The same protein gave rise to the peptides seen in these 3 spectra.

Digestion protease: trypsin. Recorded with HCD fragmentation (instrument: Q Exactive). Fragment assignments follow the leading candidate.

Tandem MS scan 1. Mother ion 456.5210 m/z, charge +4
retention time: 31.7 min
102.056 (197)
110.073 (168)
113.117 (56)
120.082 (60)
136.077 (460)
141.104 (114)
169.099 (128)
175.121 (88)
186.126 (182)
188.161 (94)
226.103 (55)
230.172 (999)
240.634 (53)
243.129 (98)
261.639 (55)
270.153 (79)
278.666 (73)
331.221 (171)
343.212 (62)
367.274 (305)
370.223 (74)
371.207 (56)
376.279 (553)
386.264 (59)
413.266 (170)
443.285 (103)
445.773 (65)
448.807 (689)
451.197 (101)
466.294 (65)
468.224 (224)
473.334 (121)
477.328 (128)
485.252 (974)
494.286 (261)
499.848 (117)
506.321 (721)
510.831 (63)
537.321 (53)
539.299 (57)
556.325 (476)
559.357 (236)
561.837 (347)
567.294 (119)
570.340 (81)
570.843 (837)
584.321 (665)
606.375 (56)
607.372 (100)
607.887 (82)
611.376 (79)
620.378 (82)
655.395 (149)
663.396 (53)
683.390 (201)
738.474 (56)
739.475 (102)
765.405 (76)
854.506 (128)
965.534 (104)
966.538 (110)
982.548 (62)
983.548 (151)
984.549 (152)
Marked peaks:
- 376.279: y1
- 367.274: y2 2+
- 448.807: y3 2+
- 506.321: y4 2+
- 570.843: y5 2+
- 620.378: y6 2+
- 537.321: y9 3+
- 570.340: y10 3+
- 370.223: b3
- 485.252: b4
- 243.129: b4 2+
- 584.321: b5
- 683.390: b6
- 561.837: y5-H2O 2+
- 611.376: y6-H2O 2+
- 468.224: b4-NH3
- 567.294: b5-NH3
- 186.126: a2
- 556.325: a5
- 655.395: a6
- 371.207: int VRD
- 765.405: int EDYK(tmt)
- 102.056: imm. E
- 136.077: imm. Y
- 230.172: intact tag
Peptide call: NVRDVVEDYK(tmt)K(tmt)
Probability correct: 99%

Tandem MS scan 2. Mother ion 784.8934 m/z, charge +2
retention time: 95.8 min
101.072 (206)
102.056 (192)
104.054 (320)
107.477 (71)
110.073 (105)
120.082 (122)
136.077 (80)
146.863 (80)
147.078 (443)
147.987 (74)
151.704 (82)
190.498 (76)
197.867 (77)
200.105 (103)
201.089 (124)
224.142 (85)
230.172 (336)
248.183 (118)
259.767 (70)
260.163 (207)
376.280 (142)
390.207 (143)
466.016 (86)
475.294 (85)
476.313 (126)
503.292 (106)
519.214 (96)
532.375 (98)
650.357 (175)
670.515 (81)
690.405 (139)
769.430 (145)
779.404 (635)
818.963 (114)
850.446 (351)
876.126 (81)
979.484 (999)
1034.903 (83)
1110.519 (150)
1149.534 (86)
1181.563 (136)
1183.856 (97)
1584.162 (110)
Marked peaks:
- 147.078: y1
- 260.163: y2
- 390.207: b1
- 503.292: b2
- 650.357: b3
- 779.404: b4
- 850.446: b5
- 979.484: b6
- 1110.519: b7
- 1181.563: b8
- 475.294: a2
- 200.105: int AQ
- 201.089: int EA
- 101.072: imm. Q
- 102.056: imm. E
- 104.054: imm. M
- 120.082: imm. F
- 230.172: intact tag
Peptide call: (tmt)-C(cam)LFEAEMAQIQ
Probability correct: 99%

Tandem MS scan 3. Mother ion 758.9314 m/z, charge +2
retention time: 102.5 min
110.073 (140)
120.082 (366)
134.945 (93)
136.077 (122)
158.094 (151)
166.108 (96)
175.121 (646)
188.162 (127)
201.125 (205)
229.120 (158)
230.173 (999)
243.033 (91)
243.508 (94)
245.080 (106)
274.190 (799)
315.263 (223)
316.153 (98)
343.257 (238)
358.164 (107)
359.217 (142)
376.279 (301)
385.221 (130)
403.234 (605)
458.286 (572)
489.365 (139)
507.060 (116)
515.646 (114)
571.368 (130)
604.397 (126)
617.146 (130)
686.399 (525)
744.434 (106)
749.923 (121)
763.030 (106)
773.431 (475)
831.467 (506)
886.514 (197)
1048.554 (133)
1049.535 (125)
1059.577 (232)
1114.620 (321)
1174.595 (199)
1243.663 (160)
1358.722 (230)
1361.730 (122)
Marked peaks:
- 175.121: y1
- 274.190: y2
- 403.234: y3
- 744.434: y6
- 831.467: y7
- 1059.577: y9
- 1174.595: y10
- 343.257: b1
- 458.286: b2
- 571.368: b3
- 686.399: b4
- 773.431: b5
- 886.514: b6
- 1114.620: b8
- 1243.663: b9
- 158.094: y1-NH3
- 385.221: y3-H2O
- 315.263: a1
- 749.923: parent-H2O 2+
- 201.125: int SI
- 229.120: int DL
- 245.080: int DE
- 316.153: int LDS
- 358.164: int IDE
- 230.173: intact tag
Peptide call: (tmt)-LDLDSIIDEVR
Probability correct: 99%

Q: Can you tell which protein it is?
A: Keratin, type II cytoskeletal 71 (Krt71, Q9R0H5, Mus musculus).

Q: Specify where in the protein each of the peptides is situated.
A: NVRDVVEDYKK (209-219), CLFEAEMAQIQ (268-278), LDLDSIIDEVR (296-306).

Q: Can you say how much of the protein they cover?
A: Of 524 residues, they cover 33 (6%).